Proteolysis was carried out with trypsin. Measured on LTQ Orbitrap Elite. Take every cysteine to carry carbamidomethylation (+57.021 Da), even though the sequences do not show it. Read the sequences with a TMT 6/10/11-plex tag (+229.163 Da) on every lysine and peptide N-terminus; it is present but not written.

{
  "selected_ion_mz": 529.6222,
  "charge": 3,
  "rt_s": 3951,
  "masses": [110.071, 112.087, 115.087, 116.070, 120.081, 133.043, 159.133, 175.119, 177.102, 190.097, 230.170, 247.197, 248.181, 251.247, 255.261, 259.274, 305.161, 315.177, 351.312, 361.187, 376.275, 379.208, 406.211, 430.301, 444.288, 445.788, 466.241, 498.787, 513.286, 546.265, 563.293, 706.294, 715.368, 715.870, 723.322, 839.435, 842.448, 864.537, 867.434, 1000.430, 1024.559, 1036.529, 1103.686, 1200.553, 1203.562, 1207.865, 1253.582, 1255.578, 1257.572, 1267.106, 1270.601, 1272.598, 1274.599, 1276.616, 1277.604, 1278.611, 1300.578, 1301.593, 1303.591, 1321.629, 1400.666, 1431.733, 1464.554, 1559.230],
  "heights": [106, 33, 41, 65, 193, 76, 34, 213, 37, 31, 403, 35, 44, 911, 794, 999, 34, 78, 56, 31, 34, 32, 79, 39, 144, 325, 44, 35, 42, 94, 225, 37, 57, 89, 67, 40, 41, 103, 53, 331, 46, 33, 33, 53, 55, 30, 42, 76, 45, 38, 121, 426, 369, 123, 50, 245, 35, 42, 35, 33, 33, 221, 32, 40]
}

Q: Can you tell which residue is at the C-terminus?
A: Residue: arginine (R).

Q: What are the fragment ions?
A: imm. R-NH3 (112.087), imm. F (120.081), imm. C(cam) (133.043), y1 (175.119), whole tag (230.170), y2-NH3 (305.161), y3 (379.208), y4 (466.241), y5-NH3 (546.265), y5 (563.293), y6-NH3 (706.294), y6 (723.322), b4 (864.537), y9 (1000.430), b5 (1024.559)

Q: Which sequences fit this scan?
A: KGGYCPSGFR [very strong]

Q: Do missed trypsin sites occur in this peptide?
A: Uncut after K1; total 1.

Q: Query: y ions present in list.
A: y1, y3, y4, y5, y6 and y9.